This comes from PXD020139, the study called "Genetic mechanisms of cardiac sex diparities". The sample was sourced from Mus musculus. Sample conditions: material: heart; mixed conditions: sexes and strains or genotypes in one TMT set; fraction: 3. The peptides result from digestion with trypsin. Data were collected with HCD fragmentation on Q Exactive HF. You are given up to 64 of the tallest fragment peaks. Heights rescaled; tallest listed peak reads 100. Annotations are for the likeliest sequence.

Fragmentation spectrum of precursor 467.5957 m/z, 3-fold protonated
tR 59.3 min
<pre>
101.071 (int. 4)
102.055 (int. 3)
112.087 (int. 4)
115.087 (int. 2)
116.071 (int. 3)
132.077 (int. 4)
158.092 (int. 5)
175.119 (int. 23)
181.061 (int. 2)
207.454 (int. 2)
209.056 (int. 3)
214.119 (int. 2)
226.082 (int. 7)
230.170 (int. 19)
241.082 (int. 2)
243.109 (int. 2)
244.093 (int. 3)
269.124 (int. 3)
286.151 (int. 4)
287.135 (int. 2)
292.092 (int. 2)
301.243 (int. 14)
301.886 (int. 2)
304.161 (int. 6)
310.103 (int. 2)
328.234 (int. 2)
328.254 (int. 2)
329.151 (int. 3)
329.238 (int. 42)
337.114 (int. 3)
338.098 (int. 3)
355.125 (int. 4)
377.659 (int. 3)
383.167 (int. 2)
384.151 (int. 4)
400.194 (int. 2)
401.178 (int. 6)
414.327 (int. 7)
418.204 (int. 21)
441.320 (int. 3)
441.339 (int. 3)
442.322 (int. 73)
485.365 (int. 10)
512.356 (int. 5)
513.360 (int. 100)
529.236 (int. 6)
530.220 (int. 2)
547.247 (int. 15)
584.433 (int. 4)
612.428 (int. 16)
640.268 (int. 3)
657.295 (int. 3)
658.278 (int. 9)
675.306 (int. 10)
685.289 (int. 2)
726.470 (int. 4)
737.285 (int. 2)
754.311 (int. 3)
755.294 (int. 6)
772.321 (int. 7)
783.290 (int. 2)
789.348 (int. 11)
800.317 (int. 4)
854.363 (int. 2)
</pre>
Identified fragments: y_1 = 175.12; y_2 = 304.16; y_3 = 418.20; y_4 = 547.25; y_5 = 675.31; y_6 = 789.35; b_1 = 329.24; b_2 = 442.32; b_3 = 513.36; b_4 = 612.43; b_5 = 726.47; y_1-NH3 = 158.09; y_2-H2O = 286.15; y_2-NH3 = 287.14; y_3-H2O = 400.19; y_3-NH3 = 401.18; y_4-H2O = 529.24; y_4-NH3 = 530.22; y_5-H2O = 657.30; y_5-NH3 = 658.28; y_5-H2O²⁺ = 329.15; y_6-NH3 = 772.32; a_1 = 301.24; a_2 = 414.33; a_3 = 485.37; a_4 = 584.43; int. VN = 214.12; int. EN-H2O = 226.08; int. NQ = 243.11; int. EN = 244.09; immonium Q = 101.07; immonium E = 102.06; immonium R-NH3 = 112.09; whole tag = 230.17
Sequence: [TMT6plex]-VLAVNQENER (99%)
Modified residues: a TMT 6/10/11-plex tag on the N-terminus | Formula: C56[13C]4H102N17[15N]O20 | Matched intensity: 85% | Protein match: Alpha-actinin-2 (Actn2, Q9JI91) | Residues: 272-281 | Precursor neutral mass: 1399.765 Da | Residues the ladder does not order: none